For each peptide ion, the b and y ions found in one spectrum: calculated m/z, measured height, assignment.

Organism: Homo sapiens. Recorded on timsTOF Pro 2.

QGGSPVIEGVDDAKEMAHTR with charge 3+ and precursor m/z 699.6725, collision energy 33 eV
276.167   62 (y(2))
372.677   67 (y(6)(2+))
413.226   46 (y(3))
436.724   45 (y(7)(2+))
472.243   37 (y(8)(2+))
484.263   48 (y(4))
529.756   75 (y(9)(2+))
587.269   51 (y(10)(2+))
615.303   13 (y(5))
665.314   100 (y(12)(2+))
729.836   61 (y(13)(2+))
744.346   41 (y(6))
786.378   12 (y(14)(2+))
807.377   73 (b(16)(2+))
825.410   33 (b(9))
835.912   33 (y(15)(2+))
872.441   9 (y(7))
884.438   45 (y(16)(2+))
927.954   65 (y(17)(2+))
943.478   21 (y(8))
956.465   10 (y(18)(2+))
1058.505   21 (y(9))
1458.664   9 (y(13))

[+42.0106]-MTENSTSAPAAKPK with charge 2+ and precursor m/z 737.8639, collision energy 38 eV
244.166   28 (y(2))
275.106   41 (b(2))
372.261   100 (y(3))
404.149   38 (b(3))
443.298   31 (y(4))
514.335   27 (y(5))
518.192   30 (b(4))
605.224   57 (b(5))
611.388   92 (y(6))
682.425   31 (y(7))
769.457   52 (y(8))
870.504   7 (y(9))
957.536   18 (y(10))
1071.579   37 (y(11))
1103.467   30 (b(11))
1200.622   27 (y(12))
1301.670   7 (y(13))

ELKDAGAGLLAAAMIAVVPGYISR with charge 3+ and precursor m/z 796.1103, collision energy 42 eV
262.151   30 (y(2))
346.690   26 (y(6)(2+))
375.235   57 (y(3))
396.224   26 (y(7)(2+))
428.232   29 (b(9)(2+))
481.277   38 (y(9)(2+))
484.774   25 (b(10)(2+))
486.256   28 (b(4))
520.293   76 (b(11)(2+))
538.298   15 (y(4))
555.811   20 (b(12)(2+))
557.293   9 (b(5))
591.330   27 (b(13)(2+))
595.320   11 (y(5))
614.314   11 (b(6))
656.850   34 (b(14)(2+))
674.376   9 (y(13)(2+))
685.352   24 (b(7))
692.373   100 (y(6))
742.373   4 (b(8))
791.441   39 (y(7))
855.457   22 (b(9))
890.509   40 (y(8))
961.547   24 (y(9))
968.541   15 (b(10))
1039.578   5 (b(11))
1074.631   27 (y(10))
1110.615   20 (b(12))
1181.652   25 (b(13))
1205.671   35 (y(11))
1276.708   19 (y(12))
1312.693   13 (b(14))
1347.745   20 (y(13))
1425.777   15 (b(15))

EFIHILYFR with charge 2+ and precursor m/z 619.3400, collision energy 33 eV
277.118   45 (b(2))
322.187   49 (y(2))
390.202   36 (b(3))
485.251   28 (y(3))
527.261   31 (b(4))
598.335   100 (y(4))
640.345   25 (b(5))
711.419   58 (y(5))
848.478   49 (y(6))
961.562   16 (y(7))

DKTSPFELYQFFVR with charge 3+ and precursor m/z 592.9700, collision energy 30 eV
274.187   21 (y(2))
338.669   43 (b(6)(2+))
345.177   30 (b(3))
421.256   44 (y(3))
432.209   21 (b(4))
459.732   26 (b(8)(2+))
529.262   15 (b(5))
551.290   13 (y(8)(2+))
568.324   100 (y(4))
605.293   23 (b(10)(2+))
676.330   36 (b(6))
696.383   42 (y(5))
805.373   19 (b(7))
831.438   10 (y(13)(2+))
859.446   28 (y(6))
918.457   5 (b(8))
972.530   22 (y(7))
1101.573   13 (y(8))
1209.579   7 (b(10))

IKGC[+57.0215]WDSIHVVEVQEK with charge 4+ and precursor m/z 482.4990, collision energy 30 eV
404.214   23 (y(3))
424.192   44 (b(7)(2+))
484.264   35 (y(8)(2+))
503.282   60 (y(4))
584.322   11 (y(10)(2+))
598.798   86 (b(10)(2+))
632.325   23 (y(5))
731.393   36 (y(6))
762.387   41 (b(13)(2+))
830.462   27 (y(7))
847.377   100 (b(7))
1167.637   24 (y(10))

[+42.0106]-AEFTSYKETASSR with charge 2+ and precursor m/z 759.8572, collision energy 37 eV
243.098   39 (b(2))
349.183   53 (y(3))
390.166   69 (b(3))
420.220   11 (y(4))
491.214   54 (b(4))
521.268   10 (y(5))
650.310   95 (y(6))
741.309   23 (b(6))
778.405   100 (y(7))
869.404   28 (b(7))
941.469   29 (y(8))
998.447   10 (b(8))
1028.501   35 (y(9))
1099.494   26 (b(9))
1129.548   50 (y(10))
1276.617   23 (y(11))